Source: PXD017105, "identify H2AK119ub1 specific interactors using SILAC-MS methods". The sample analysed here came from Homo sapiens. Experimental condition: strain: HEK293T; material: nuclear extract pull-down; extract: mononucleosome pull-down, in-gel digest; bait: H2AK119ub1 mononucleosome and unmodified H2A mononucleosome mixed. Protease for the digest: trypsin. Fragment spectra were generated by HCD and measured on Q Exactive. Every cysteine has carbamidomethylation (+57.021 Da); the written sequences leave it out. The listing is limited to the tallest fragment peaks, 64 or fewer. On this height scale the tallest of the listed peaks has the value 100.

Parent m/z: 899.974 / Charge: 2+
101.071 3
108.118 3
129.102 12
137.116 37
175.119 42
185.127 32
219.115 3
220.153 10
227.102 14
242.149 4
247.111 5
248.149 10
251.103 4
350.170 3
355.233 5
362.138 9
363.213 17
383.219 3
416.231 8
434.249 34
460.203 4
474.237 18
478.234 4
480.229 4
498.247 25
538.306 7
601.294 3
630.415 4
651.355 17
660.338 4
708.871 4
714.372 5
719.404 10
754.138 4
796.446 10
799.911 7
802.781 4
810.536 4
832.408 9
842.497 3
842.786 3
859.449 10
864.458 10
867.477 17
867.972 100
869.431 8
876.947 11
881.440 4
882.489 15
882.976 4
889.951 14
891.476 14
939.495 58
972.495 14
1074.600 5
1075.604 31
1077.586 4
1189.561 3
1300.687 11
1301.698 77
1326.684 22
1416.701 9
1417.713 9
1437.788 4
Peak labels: y1 +R[Label:13C(6)15N(4)] 185.127; y5 601.294; y8 +PQL 939.495; y9 +K[Label:13C(6)15N(2)] 1075.604; y9++ 538.306; y11 +PE 1301.698; y11++ 651.355; y12++ +D 708.871; b3 +K[Label:13C(6)15N(2)]M[Oxidation]V 383.219; b4 +D 498.247; b2-CH4SO 220.153; b4-CH4SO 434.249; precursor-CH4SO++ 867.972; internal-M[Oxidation]VD 362.138; internal-PEK[Label:13C(6)15N(2)] 363.213; imm Q 101.071
Proposed sequence: K[Label:13C(6)15N(2)]M[Oxidation]VDPEK[Label:13C(6)15N(2)]PQLGMIDR[Label:13C(6)15N(4)] (99%)
PTMs: a heavy SILAC label on K1, oxidation on M2, a heavy SILAC label on K7 and a heavy SILAC label on R15 | Molecular formula: C57[13C]18H129N13[15N]8O24S2 | Intensity explained: 50% | Bond coverage: 6 of 14 | From protein: Poly [ADP-ribose] polymerase 1 (PARP1, P09874) | Position in protein: 142-156 | Species: Homo sapiens | Neutral mass: 1797.933 Da | Order not fixed by the main ion series: K1-V3, P5-E6, P8-L10, G11-D14